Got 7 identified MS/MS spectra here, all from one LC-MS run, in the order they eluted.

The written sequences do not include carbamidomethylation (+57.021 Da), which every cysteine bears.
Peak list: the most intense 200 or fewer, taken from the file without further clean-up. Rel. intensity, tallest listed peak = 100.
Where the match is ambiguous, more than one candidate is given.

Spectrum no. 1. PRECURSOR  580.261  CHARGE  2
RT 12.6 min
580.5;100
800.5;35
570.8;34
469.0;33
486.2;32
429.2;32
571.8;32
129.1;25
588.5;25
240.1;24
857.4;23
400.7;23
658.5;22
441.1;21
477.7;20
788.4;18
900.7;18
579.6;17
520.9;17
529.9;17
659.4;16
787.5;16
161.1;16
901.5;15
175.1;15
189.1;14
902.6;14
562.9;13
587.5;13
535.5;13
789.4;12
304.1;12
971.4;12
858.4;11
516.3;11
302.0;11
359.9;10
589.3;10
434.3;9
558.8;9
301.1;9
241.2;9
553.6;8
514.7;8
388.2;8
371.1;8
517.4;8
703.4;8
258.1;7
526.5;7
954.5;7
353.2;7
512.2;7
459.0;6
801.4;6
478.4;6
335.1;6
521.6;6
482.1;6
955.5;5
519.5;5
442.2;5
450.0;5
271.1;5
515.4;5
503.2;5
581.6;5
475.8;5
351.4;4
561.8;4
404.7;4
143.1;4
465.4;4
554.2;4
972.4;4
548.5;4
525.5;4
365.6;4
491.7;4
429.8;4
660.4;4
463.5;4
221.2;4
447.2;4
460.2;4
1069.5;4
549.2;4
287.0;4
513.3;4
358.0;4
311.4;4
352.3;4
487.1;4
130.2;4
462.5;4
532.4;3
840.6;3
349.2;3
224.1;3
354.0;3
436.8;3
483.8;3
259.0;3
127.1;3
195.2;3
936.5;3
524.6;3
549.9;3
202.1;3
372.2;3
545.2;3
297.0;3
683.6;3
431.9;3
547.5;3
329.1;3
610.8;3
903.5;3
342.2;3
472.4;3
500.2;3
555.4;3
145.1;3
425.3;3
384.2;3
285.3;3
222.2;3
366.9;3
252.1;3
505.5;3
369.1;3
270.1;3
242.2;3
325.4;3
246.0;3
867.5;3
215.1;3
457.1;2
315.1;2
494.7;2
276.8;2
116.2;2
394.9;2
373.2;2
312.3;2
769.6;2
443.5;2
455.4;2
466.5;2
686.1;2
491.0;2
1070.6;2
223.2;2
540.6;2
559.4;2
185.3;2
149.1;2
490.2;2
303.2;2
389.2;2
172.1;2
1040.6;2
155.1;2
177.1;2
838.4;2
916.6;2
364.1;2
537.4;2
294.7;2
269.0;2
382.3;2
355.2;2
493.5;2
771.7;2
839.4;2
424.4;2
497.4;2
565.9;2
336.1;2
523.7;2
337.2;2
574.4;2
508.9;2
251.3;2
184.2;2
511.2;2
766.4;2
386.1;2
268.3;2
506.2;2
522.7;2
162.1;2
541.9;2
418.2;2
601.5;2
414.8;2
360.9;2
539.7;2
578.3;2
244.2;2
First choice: TSNGPDFHER
Confidence: 0.99
Elemental formula: C48H70N16O18 | Theoretical neutral mass: 1158.5054 Da | Bond coverage: 9 of 9 | Organism: Methylorubrum extorquens
Fragment ions:
a2 161.1
y1 175.1
b2 189.1
b3-18 285.3
y2 304.1
b4-18 342.2
y6^2 400.7
y3 441.1
y3 isotope 442.2
b5 457.1
y8^2 486.2
y9^2 529.9
b6-18 554.2
y4 588.5
y4 isotope 589.3
y5 703.4
y6 800.5
y6 isotope 801.4
b8-18 838.4
y7 857.4
y7 isotope 858.4
y8 971.4
y8 isotope 972.4

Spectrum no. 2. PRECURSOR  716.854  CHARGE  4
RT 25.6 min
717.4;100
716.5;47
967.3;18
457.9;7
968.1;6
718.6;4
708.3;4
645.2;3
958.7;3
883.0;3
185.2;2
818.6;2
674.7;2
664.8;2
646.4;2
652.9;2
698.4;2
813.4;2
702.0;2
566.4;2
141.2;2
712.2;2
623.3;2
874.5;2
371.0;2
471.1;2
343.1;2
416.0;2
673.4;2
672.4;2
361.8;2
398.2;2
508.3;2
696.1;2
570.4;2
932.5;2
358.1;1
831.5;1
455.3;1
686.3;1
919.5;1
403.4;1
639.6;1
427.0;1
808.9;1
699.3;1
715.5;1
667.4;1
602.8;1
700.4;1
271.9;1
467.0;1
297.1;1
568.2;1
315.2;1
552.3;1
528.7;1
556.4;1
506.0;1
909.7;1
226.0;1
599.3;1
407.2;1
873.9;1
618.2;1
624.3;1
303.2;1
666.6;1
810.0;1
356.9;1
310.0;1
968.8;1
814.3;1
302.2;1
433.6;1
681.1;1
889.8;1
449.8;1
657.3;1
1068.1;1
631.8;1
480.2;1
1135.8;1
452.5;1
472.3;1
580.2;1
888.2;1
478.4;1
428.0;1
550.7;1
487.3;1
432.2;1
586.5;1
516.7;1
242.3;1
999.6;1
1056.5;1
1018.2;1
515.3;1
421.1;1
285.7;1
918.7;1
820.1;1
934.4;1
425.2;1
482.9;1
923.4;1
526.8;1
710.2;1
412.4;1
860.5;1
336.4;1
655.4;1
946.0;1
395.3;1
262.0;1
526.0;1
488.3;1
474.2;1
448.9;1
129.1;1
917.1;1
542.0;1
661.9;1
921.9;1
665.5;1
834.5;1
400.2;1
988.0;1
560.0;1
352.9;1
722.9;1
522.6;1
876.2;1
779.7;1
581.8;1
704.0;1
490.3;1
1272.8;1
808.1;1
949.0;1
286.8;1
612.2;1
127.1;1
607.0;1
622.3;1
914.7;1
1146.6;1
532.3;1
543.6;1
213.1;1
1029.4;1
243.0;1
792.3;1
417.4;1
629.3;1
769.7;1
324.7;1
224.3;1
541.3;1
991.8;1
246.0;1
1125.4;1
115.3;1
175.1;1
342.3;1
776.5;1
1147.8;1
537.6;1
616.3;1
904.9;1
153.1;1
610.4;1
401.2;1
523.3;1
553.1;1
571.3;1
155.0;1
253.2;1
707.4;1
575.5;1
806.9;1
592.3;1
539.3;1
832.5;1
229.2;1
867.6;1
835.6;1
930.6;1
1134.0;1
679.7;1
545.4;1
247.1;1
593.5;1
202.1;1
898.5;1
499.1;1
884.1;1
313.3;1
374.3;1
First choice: RGTPASCTTPAENGMVVHTQTDKLHR
Confidence: 0.99
Elemental formula: C117H194N40O40S2 | Theoretical neutral mass: 2863.3817 Da | Bond coverage: 8 of 25 | Organism: Methylorubrum extorquens
Fragment ions:
y1 175.1
b3 315.2
a5 455.3
b9-18^2 457.9
y13^3 508.3
b6 570.4
b6 isotope 571.3
b18^3 623.3
y17^3 645.2
b13^2 672.4
b8-18 813.4
b8-18 isotope 814.3
b8 831.5
b8 isotope 832.5
y15^2 883.0
b9 932.5
y17^2 967.3

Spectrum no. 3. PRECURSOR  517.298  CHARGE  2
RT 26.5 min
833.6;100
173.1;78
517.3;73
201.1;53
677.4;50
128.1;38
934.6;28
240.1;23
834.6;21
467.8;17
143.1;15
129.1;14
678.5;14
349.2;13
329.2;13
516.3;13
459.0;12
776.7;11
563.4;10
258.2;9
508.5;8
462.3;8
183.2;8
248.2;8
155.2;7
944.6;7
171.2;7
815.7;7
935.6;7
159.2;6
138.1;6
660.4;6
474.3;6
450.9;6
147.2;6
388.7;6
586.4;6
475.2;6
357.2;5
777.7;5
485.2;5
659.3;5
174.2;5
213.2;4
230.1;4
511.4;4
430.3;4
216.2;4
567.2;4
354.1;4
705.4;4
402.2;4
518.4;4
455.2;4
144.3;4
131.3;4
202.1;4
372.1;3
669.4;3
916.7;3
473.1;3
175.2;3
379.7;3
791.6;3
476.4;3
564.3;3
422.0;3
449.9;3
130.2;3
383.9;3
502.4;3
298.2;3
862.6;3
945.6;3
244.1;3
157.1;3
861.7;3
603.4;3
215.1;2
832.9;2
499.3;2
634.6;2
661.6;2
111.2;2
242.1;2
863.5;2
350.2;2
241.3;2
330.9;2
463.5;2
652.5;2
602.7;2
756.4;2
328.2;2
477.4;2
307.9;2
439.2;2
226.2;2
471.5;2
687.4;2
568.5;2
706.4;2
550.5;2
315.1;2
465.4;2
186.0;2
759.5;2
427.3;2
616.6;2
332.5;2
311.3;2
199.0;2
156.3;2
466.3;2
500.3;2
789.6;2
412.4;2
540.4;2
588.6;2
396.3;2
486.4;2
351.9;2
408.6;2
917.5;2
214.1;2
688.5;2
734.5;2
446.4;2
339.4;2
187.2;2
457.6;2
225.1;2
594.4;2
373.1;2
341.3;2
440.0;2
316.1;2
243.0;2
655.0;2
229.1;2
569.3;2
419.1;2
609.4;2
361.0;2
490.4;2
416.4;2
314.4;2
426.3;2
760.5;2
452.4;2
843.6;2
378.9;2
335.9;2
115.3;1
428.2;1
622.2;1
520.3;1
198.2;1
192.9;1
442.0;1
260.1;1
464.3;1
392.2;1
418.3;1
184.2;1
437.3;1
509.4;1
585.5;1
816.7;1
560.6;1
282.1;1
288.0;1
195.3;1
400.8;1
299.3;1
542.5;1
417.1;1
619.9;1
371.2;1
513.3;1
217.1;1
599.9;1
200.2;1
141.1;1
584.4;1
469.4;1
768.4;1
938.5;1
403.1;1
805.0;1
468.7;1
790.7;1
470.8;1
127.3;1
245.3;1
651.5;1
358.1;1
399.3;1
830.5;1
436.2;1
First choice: VTGVNTLTTK
Confidence: 0.99
Elemental formula: C44H80N12O16 | Theoretical neutral mass: 1032.5815 Da | Bond coverage: 9 of 9 | Organism: Methylorubrum extorquens
Fragment ions:
y1 147.2
a2 173.1
b2-18 183.2
b2 201.1
b3-18 240.1
y2 248.2
b3 258.2
a4 329.2
y3 349.2
y3 isotope 350.2
b4 357.2
b4 isotope 358.1
y9-18^2 459.0
y4 462.3
y9^2 467.8
y5 563.4
y5 isotope 564.3
y6 677.4
y6 isotope 678.5
y8 833.6
y8 isotope 834.6
y9 934.6
y9 isotope 935.6

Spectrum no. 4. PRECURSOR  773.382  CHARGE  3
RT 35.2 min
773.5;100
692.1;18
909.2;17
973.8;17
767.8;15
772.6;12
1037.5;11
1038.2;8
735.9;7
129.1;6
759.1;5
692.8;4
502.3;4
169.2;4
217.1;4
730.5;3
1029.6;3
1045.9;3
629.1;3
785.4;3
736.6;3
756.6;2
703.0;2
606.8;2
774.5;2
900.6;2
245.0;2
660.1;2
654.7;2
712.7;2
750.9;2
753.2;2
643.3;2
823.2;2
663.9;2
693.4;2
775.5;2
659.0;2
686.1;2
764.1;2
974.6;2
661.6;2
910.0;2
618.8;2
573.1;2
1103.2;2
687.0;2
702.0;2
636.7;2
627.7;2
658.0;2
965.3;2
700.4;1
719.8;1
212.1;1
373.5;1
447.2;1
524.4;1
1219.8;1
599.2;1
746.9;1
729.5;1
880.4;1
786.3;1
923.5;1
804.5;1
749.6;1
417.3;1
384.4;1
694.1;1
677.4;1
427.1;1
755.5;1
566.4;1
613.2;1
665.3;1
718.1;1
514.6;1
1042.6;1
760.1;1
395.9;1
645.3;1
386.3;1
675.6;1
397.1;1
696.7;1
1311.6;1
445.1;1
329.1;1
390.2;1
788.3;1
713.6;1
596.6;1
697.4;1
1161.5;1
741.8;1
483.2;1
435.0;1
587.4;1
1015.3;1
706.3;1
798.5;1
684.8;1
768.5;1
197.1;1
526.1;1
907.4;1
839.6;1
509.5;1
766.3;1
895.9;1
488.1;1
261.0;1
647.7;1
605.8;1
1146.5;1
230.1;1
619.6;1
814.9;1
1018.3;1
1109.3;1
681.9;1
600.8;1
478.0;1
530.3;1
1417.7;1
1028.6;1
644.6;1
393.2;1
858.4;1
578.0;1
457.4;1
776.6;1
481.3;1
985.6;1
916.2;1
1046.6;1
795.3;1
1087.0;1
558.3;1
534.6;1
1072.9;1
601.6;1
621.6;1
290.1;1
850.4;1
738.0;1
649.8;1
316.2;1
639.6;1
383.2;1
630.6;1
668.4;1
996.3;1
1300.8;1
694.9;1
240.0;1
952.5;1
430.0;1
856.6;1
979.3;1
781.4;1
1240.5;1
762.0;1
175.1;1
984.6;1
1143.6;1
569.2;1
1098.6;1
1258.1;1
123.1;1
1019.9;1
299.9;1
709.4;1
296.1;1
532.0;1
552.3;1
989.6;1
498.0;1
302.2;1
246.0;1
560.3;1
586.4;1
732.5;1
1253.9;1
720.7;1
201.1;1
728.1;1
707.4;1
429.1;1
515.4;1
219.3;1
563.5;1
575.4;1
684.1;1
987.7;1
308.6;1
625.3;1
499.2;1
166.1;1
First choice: LMKEGNENFRNEAPSLAANGR
Confidence: 0.99
Elemental formula: C96H156N32O33S | Theoretical neutral mass: 2317.1233 Da | Bond coverage: 10 of 20
Fragment ions:
y1 175.1
a2 217.1
b2 245.0
b4 502.3
y19^3 692.1
y13^2 702.0
y20^3 735.9
y14^2 759.1
y8 785.4
y8 isotope 786.3
y15^2 823.2
y17^2 909.2
y18^2 973.8
y10 985.6
y19^2 1037.5
y20^2 1103.2

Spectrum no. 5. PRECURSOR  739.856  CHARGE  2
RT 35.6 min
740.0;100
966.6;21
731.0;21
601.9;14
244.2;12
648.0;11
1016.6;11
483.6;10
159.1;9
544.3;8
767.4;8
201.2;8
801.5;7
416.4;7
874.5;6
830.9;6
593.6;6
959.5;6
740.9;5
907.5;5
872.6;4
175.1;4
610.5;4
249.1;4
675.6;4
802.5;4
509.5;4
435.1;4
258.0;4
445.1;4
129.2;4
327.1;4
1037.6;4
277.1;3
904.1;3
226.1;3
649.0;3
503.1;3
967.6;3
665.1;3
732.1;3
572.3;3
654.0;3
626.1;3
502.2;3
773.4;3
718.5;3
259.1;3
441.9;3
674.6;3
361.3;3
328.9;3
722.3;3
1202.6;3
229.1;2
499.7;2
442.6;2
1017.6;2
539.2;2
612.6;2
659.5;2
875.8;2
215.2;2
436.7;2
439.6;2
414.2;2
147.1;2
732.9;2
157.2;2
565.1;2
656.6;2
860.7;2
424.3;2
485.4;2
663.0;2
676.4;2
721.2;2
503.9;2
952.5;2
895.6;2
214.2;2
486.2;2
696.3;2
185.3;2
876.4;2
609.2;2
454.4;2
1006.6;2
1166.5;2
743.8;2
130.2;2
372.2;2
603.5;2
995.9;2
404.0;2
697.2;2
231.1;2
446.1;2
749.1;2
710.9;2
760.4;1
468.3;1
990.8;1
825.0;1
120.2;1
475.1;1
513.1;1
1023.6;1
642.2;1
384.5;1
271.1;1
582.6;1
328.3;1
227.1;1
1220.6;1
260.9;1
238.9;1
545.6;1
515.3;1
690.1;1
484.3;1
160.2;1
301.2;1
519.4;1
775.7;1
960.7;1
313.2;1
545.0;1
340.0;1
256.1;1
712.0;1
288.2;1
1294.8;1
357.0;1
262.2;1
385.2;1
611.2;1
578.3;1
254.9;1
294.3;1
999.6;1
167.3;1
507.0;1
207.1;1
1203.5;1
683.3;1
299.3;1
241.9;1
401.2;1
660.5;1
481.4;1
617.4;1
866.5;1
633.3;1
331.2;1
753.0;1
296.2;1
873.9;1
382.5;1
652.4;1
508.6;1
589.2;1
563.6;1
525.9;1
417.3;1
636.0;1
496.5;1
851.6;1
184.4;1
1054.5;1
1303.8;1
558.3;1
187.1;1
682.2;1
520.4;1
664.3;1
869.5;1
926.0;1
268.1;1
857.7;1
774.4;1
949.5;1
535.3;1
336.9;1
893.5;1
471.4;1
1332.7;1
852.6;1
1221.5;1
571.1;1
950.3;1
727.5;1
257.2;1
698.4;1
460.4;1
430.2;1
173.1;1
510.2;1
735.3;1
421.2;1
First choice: EFWGSAAADKPGSR
Confidence: 0.99
Elemental formula: C65H95N19O21 | Theoretical neutral mass: 1477.6950 Da | Bond coverage: 11 of 13
Fragment ions:
immonium F 120.2
y1-18 157.2
immonium W 159.1
y1 175.1
y2-18 244.2
a2 249.1
y2 262.2
b2 277.1
y4 416.4
y4 isotope 417.3
a3 435.1
b3-18 445.1
b3-18 isotope 446.1
b4-18 502.2
y5 544.3
b5-18 589.2
y12^2 601.9
y6 659.5
y6 isotope 660.5
y13^2 675.6
precursor-18^2 731.0
y8 801.5
y9 872.6
y10 959.5
y10 isotope 960.7
y11 1016.6
y11 isotope 1017.6
y12 1202.6
y12 isotope 1203.5

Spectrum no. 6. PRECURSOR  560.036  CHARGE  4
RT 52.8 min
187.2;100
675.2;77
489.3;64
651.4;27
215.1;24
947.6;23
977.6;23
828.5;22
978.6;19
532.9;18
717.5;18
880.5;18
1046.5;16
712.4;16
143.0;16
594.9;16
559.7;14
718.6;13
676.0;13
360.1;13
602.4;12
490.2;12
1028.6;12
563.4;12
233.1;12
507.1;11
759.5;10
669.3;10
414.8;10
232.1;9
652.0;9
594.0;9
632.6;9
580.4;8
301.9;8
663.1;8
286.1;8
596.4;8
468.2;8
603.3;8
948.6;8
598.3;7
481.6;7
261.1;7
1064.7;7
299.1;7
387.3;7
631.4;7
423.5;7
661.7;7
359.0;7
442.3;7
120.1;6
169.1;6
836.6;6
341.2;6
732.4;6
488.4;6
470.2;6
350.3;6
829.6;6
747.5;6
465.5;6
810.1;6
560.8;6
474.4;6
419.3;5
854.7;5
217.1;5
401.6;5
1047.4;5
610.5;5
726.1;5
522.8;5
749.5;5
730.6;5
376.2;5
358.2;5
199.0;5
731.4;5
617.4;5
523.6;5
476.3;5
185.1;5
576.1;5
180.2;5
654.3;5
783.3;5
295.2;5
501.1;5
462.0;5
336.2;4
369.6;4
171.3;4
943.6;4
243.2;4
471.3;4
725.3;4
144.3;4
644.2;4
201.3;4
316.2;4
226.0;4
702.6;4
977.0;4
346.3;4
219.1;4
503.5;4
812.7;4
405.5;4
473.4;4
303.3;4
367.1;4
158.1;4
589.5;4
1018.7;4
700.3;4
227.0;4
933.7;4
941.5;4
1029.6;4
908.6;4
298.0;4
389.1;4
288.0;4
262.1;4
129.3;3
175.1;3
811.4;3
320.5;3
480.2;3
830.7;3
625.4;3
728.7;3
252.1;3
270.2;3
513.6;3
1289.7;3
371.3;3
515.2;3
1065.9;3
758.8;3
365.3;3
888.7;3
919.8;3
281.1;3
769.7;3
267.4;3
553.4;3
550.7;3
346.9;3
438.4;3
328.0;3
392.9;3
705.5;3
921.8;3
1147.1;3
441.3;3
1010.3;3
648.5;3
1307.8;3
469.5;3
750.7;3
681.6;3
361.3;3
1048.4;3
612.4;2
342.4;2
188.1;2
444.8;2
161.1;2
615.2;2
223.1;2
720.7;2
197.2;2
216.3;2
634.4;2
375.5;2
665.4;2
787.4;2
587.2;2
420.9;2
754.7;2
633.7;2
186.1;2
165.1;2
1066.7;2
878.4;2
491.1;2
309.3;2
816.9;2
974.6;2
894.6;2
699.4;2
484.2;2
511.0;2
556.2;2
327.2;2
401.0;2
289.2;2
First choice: TLAGDRVTVEMSPYDLEKGR
Confidence: 0.99
Elemental formula: C95H157N27O33S | Theoretical neutral mass: 2236.1158 Da | Bond coverage: 14 of 19 | Organism: Methylorubrum extorquens
Fragment ions:
y1 175.1
a2 187.2
b2 215.1
y2 232.1
b3 286.1
y5^2 301.9
y4 489.3
y4 isotope 490.2
y9^2 532.9
y15^3 594.0
y5 602.4
y16^3 632.6
y17^3 651.4
y11^2 663.1
y18^3 675.2
y12^2 712.4
y6 717.5
y7 880.5
y8 977.6
y9-18 1046.5
y9-18 isotope 1047.4

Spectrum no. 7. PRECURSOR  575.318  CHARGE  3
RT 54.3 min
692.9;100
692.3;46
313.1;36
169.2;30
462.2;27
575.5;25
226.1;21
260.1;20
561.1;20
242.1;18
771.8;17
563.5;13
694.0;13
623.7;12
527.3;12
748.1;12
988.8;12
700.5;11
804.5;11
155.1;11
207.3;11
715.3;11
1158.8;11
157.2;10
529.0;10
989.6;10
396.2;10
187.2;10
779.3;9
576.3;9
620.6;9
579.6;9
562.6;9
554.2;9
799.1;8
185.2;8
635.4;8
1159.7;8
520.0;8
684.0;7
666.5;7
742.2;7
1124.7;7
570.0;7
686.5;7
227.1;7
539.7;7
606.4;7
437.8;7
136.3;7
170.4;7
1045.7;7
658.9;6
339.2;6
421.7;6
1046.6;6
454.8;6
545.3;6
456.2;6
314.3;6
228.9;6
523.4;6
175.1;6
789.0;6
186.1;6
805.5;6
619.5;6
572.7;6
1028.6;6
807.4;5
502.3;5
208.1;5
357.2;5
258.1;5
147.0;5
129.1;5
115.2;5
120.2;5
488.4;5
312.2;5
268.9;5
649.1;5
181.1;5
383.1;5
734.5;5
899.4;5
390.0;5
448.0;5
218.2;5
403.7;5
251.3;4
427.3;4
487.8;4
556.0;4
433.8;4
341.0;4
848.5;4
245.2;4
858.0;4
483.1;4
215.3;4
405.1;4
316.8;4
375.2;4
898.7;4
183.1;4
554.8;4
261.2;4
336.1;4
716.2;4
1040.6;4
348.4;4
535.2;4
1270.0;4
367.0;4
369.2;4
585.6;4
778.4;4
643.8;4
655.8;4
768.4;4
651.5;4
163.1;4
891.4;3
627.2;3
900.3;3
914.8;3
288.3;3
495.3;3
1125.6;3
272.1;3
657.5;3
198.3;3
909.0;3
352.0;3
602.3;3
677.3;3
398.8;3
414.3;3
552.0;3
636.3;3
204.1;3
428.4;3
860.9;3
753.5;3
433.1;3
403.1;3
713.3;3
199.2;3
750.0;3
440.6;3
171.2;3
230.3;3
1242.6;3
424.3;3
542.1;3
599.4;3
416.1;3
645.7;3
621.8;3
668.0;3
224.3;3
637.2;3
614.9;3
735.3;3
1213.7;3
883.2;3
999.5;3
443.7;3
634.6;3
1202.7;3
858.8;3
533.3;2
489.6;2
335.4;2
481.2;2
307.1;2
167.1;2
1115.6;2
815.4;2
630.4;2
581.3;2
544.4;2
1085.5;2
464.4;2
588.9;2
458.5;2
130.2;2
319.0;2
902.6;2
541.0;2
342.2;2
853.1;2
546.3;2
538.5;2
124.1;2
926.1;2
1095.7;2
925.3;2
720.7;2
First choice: SGPVPQLGPSPGFKDLK
Confidence: 0.98
Elemental formula: C79H126N20O23 | Theoretical neutral mass: 1722.9305 Da | Bond coverage: 7 of 16 | Organism: Methylorubrum extorquens
Fragment ions:
immonium F 120.2
b3 242.1
y2 260.1
a4 313.1
y13^3 462.2
b12-18^2 529.0
y13^2 692.3
y7 804.5
y7 isotope 805.5
y9 988.8
y10 1045.7
y11 1158.8
y11 isotope 1159.7

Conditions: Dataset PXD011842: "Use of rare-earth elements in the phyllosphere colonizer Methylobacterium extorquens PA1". The biological source of the sample is Methylorubrum extorquens PA1. Recorded for this sample: strain: PA1; material: bacterial cells. Digestion enzyme: trypsin. MS2 spectra: HCD, acquired on Orbitrap Fusion. Expect fragment mass errors of up to 0.5 m/z.